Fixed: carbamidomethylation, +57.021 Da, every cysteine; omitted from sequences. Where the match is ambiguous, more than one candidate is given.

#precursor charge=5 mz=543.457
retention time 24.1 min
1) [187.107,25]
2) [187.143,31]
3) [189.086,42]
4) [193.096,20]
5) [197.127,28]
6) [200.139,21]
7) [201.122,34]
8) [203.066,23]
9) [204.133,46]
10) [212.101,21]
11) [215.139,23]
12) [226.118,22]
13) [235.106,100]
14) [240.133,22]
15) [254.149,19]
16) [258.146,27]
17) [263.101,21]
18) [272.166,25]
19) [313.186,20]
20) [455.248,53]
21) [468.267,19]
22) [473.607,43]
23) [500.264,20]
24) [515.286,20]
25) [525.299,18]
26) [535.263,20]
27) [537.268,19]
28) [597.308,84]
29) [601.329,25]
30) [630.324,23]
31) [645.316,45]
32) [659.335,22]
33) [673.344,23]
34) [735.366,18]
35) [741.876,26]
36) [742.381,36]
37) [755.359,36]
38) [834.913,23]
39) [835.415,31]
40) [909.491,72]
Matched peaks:
189.086  b2
313.186  internal PSK
455.248  y8++
500.264  y4
597.308  y5
645.316  y17+++
673.344  y12++
741.876  y13++
742.381  y13++ 13C
834.913  y14++
835.415  y14++ 13C
909.491  y8
Best match: TSDFDDVAGHWHVAEHPSKPSHTR (prob. 90%)
Monoisotopic mass: 2712.2429 Da
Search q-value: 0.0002
Protein match: START domain-containing protein (PTTT1_LOCUS53182, A0A8J9SHF1)
Taxon: Phaeodactylum tricornutum
Observed mass: 2712.249 Da
Order not shown by the fragments: T1-S2, D3-V7, A8-H10, V13-H16, P17-K19, S21-R24

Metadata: The analysed material came from Phaeodactylum tricornutum. Recorded for this sample: material: cells. Proteins were cut into peptides with trypsin. The peptides were measured on Q Exactive Plus.